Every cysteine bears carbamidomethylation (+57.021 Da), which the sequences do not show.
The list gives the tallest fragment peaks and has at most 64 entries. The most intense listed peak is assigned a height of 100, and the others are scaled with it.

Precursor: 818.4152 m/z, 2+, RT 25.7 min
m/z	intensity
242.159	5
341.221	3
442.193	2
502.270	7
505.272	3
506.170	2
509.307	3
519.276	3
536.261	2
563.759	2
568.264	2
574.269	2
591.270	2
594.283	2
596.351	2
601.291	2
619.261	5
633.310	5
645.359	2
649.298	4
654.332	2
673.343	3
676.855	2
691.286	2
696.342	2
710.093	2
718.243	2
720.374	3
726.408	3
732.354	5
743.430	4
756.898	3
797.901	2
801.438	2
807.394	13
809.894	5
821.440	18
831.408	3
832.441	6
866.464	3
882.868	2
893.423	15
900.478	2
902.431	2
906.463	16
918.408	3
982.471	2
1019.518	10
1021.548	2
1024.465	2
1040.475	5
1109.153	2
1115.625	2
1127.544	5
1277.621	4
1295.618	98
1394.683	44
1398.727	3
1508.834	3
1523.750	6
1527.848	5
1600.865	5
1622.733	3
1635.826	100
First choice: IQVPASFGYGNAQQR (99%)
Calculated mass: 1634.8165 Da; Intensity explained: 61%; Neutral mass: 1634.816 Da
Explained peaks: 1635.826 precursor | 1295.618 y12 | 1394.683 y13 | 893.423 y8 | 502.270 y4 | 1040.475 y9 | 1127.544 y10 | 809.894 precursor-NH3++ | 1277.621 y12-H2O | 673.343 y6 | 509.307 b5 | 341.221 b3 | 596.351 b6 | 591.270 y11-NH3++
Likely interfering peptide: VMCDLIVSSNTSGVR/2 at m/z 819.40, with 619.261 b5 | 807.394 y8 | 831.408 b7 | 906.463 y9

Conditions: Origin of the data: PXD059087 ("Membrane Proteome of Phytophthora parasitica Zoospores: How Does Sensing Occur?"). Organism(s): Phytophthora nicotianae. The sample: material: zoospore flagella membrane fraction; time: zoospore stage; medium: V8 liquid medium, then 2% water agar for 7 days, zoospores released in water; extract: membrane-enriched (Mem-PER), SDS-PAGE gel band in-gel tryptic digest. Protein cleavage by trypsin. MS used: timsTOF Pro.